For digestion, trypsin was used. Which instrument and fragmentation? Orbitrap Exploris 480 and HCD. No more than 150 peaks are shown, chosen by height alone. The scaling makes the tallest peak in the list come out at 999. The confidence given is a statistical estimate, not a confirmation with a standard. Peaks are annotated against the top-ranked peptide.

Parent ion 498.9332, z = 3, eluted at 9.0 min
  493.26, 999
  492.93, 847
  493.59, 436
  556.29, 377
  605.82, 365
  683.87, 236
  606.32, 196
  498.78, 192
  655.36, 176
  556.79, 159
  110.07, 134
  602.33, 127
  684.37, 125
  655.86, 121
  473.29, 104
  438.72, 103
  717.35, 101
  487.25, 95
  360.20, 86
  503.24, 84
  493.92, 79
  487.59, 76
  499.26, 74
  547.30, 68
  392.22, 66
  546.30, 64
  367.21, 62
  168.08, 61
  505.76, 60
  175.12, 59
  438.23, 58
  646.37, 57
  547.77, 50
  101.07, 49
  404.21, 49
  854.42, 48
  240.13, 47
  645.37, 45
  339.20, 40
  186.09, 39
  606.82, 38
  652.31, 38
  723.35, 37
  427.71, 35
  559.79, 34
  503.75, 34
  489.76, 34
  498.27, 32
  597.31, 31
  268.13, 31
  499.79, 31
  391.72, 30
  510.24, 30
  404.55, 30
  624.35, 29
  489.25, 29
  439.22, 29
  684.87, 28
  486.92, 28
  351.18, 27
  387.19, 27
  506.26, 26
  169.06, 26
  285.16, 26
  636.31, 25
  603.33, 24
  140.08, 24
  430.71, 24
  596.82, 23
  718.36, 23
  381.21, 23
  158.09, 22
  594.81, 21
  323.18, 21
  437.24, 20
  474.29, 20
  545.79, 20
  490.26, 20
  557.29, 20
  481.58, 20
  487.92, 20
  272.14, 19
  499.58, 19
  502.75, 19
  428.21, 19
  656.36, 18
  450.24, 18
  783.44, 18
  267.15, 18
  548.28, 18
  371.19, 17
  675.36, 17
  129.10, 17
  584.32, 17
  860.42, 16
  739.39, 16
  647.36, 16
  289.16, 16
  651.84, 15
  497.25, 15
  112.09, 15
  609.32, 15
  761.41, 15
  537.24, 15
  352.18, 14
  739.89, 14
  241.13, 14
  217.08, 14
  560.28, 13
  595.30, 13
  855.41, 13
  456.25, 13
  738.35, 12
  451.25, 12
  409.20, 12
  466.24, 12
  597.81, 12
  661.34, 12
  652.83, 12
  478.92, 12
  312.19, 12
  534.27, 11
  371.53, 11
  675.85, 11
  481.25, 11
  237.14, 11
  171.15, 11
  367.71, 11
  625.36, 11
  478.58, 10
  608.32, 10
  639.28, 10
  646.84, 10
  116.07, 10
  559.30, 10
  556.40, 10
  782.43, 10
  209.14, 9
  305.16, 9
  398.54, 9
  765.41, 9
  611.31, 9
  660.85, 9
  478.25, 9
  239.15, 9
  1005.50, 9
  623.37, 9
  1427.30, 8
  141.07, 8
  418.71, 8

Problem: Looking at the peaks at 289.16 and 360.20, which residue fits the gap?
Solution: Gap of 71.04 observed, consistent with residue mass 71.04 for alanine (A).

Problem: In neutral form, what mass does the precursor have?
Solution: 1493.778 Da; that is (m/z − 1.00728) times 3.

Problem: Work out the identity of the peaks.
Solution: y1 = 175.12, y2 = 289.16, y3 = 360.20, y4 = 473.29, y5 = 602.33, y6 = 717.35, y7 = 854.42, y7++ = 427.71, y8++ = 505.76, y9++ = 556.29, y10++ = 605.82, y10+++ = 404.21, y11++ = 655.36, y11+++ = 437.24, y12++ = 683.87, b2 = 186.09, b3 = 285.16, y2-NH3 = 272.14, y5-H2O = 584.32, y7-H2O++ = 418.71, y8-NH3++ = 497.25, y9-NH3++ = 547.77, y10-H2O++ = 596.82, y10-NH3++ = 597.31, y11-NH3++ = 646.84, y12-NH3++ = 675.36, b2-H2O = 168.08, b2-NH3 = 169.06, b3-H2O = 267.15, b3-NH3 = 268.13, b6-H2O = 623.37, b6-NH3 = 624.35, b6-H2O++ = 312.19, b7-NH3 = 761.41, b7-NH3++ = 381.21, b8-H2O++ = 438.23, b8-NH3++ = 438.72, b9-H2O++ = 502.75, b9-NH3++ = 503.24, b10-H2O++ = 559.30, b10-NH3++ = 559.79, b11-H2O++ = 594.81, b11-NH3++ = 595.30, b12-H2O++ = 651.84, a1 = 101.07, a2 = 158.09, p-H2O+++ = 492.93, p-NH3+++ = 493.26, int. RHD = 409.20, int. TRHD = 510.24, immonium H = 110.07, immonium R-NH3 = 112.09, y10+++ 13C = 404.55, y7++ 13C = 428.21, b8-NH3++ 13C = 439.22, y4 13C = 474.29, p-NH3+++ 13C = 493.59, p-NH3+++ 13C2 = 493.92, b9-NH3++ 13C = 503.75, y8++ 13C = 506.26, y9++ 13C = 556.79, y9++ 13C2 = 557.29, y10-NH3++ 13C = 597.81, y5 13C = 603.33, y10++ 13C = 606.32, y10++ 13C2 = 606.82, y11++ 13C = 655.86, y11++ 13C2 = 656.36, y12++ 13C = 684.37, y12++ 13C2 = 684.87, y6 13C = 718.36

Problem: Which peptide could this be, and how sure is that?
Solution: QGVVTRHDELANR, almost certain, 99%
Another precursor seems to contribute: GGVHVSAVNR/2 at m/z 498.28, with b4 = 351.18, y5 = 546.30, b7 = 608.32, y6 = 645.37, y7 = 782.43